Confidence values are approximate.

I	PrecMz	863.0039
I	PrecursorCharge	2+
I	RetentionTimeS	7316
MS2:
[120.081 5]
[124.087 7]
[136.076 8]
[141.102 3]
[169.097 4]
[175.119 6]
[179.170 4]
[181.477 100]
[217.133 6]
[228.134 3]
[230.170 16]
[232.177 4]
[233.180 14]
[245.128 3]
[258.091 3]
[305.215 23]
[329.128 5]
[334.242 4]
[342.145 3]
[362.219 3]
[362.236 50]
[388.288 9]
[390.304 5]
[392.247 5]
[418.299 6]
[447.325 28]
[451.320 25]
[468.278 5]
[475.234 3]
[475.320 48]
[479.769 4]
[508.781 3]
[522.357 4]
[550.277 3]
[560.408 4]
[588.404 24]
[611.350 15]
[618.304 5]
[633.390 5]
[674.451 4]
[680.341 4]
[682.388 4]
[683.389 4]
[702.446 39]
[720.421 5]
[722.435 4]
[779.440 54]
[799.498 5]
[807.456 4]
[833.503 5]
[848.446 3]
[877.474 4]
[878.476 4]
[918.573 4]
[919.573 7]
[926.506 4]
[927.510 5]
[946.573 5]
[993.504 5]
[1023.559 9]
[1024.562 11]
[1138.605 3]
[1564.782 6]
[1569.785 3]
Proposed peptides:
1. (tmtpro)-GIINPFPAC(cam)K(tmtpro) 99%
Modifications: a TMTpro tag on the N-terminus, carbamidomethylation on C9 and a TMTpro tag on K10
Error: -0.5 ppm
Intensity explained: 58%
Measured neutral mass: 1723.993 Da
Order not shown by the fragments: none
Explained peaks: 120.081 imm. F, 141.102 int. PA-CO, 169.097 int. PA, 217.133 int. PF-CO, 228.134 int. IN, 245.128 int. PF, 305.215 whole tag, 329.128 int. PAC(cam), 334.242 a1+, 362.236 b1+, 447.325 a2+, 451.320 y1+, 475.320 b2+, 560.408 a3+, 588.404 b3+, 611.350 y2+, 674.451 a4+, 682.388 y3+, 702.446 b4+, 779.440 y4+, 799.498 b5+, 918.573 a6+, 926.506 y5+, 927.510 y5+ isotope, 946.573 b6+, 1023.559 y6+, 1024.562 y6+ isotope

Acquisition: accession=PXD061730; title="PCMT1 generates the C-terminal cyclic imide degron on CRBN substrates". The study's record names Homo sapiens and Mus musculus. Sample conditions: run type: fraction series; material: hippocampus; tmt channels: wild type and Crbn knockout mice (4 each); fraction: 10. Protease: trypsin. Instrument: Orbitrap Eclipse, HCD.